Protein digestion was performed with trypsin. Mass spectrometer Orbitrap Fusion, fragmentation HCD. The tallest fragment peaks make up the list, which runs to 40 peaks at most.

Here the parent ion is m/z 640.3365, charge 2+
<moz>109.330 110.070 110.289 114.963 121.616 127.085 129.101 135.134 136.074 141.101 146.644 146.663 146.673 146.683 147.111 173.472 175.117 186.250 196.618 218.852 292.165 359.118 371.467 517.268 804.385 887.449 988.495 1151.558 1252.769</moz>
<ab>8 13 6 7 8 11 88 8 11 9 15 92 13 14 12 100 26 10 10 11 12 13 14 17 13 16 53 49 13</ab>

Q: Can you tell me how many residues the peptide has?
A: A total of 10 residues.

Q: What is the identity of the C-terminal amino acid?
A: Residue: arginine (R).

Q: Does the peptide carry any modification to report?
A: None.

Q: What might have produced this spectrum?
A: KYTEQLINDR
How sure: almost certain

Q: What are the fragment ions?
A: y1 at 175.117 | y4 at 517.268 | y7 at 887.449 | y8 at 988.495 | y9 at 1151.558 | b2 at 292.165 | Y immonium at 136.074

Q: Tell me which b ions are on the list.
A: b2.